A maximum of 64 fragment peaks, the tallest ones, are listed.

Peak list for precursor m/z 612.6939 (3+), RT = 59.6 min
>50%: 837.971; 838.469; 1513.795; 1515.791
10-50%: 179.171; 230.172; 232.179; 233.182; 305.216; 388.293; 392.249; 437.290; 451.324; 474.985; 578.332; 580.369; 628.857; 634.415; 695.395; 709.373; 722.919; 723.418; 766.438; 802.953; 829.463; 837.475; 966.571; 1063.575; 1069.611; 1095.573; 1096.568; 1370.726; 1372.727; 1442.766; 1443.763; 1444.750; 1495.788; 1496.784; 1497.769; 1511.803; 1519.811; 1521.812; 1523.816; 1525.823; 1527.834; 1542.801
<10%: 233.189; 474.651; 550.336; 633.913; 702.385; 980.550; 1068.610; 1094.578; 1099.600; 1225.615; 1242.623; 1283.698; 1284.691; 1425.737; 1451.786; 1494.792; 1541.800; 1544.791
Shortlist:
1. (+304.21)-SWMK(+304.21)DEK(+304.21) (0.90)
Mass error: +9.0 ppm | Bond coverage: 6 of 6 | Species: Mus musculus
Peak labels: 305.216: intact tag; 392.249: b1; 451.324: y1; 550.336: a2; 578.332: b2; 580.369: y2; 628.857: b5++; 695.395: y3; 709.373: b3; 722.919: y6++; 723.418: y6++ isotope

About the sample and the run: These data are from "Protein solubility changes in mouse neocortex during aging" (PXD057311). The origin of the sample is Mus musculus. Neocortex tissue fractions run on short gels, in-gel trypsin digestion, TMT 18-plex labelling, pooling, basic pH reverse phase fractionation, nano C18 LC-MS/MS (90 min gradient) in data-dependent HCD mode on an Orbitrap. Sample details: run type: fraction series; material: neocortex; fraction: basic pH fraction 20. Cleavage enzyme: trypsin. MS instrument: Orbitrap Exploris 480 | fragmentation: HCD.